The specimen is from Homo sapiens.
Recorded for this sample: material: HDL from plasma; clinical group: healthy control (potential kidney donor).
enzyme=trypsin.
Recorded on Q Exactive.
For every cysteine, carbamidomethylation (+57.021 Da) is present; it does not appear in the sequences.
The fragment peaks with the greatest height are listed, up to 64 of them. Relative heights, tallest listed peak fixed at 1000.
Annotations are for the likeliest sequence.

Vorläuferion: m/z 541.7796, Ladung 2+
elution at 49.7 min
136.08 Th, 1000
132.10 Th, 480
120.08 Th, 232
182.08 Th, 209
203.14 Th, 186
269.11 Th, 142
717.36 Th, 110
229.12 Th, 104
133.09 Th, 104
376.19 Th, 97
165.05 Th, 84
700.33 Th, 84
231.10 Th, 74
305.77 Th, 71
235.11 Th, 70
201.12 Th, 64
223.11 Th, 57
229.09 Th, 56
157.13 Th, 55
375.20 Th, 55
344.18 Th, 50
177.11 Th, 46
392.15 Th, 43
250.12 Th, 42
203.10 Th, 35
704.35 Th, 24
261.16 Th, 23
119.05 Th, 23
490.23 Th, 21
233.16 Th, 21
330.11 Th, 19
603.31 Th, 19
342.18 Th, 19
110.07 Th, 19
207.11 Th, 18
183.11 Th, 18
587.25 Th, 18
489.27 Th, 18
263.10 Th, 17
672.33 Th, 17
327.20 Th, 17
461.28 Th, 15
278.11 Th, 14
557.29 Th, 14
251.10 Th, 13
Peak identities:
m/z 120.08: Imm-F
m/z 132.10: y1
m/z 136.08: Imm-Y
m/z 201.12: a2
m/z 203.14: y2
m/z 207.11: int(YA-CO)
m/z 229.09: int(NN)
m/z 229.12: b2
m/z 233.16: int(FL-CO)
m/z 235.11: int(YA)
m/z 250.12: int(NY-CO)
m/z 261.16: int(FL)
m/z 263.10: int(DF)
m/z 278.11: int(NY)
m/z 342.18: int(LNN)
m/z 375.20: int(FLN)
m/z 376.19: b3
m/z 392.15: int(NNY)
m/z 461.28: a4
m/z 489.27: b4
m/z 490.23: int(DFLN)
m/z 603.31: b5
m/z 700.33: b6-NH3
m/z 717.36: b6
Candidate sequences: {"IDFLNNYAL": "secure, 99%"}
Modifications: none | Calculated mass: 1081.5444 Da | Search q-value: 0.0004 | Measured neutral mass: 1081.545 Da